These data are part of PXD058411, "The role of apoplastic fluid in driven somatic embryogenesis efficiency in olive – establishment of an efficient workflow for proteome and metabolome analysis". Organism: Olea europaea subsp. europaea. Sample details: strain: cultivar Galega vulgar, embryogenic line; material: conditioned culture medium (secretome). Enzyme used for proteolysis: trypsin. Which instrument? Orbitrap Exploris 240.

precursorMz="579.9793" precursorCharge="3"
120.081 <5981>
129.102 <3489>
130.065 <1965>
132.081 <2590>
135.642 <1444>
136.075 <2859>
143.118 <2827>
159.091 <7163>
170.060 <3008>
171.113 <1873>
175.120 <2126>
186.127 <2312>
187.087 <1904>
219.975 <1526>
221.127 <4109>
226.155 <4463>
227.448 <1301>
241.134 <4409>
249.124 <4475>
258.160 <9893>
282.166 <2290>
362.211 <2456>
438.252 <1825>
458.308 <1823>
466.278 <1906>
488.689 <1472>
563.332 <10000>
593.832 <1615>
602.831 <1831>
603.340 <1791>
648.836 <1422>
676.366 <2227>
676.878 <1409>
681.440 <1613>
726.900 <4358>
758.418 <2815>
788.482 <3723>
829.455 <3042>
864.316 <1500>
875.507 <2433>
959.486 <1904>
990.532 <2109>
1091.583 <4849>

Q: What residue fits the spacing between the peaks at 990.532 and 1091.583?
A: Taking the difference yields 101.051, in agreement with threonine (T), residue mass 101.048.

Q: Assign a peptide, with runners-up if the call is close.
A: WVTFITDSPKPPPPR - 99%

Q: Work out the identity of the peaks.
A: 563.332 y5, 258.160 a2, 159.091 imm. W, 120.081 imm. F, 1091.583 y10, 249.124 int(TF), 226.155 int(PK), 726.900 y13^2+, 221.127 int(TF-CO), 788.482 y7, 875.507 y8, 282.166 y5^2+, 676.366 y12^2+, 175.120 y1, 990.532 y9, 466.278 y4, 602.831 y11^2+, 438.252 y8^2+, 593.832 y11-H2O^2+

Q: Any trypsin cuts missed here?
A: No missed cleavages.

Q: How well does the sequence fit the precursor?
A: Theory gives m/z 579.9823; the error is then -5.1 ppm.

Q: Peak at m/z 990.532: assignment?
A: The ion y9 accounts for m/z 990.532: the last 9 residues (DSPKPPPPR), charge 1+.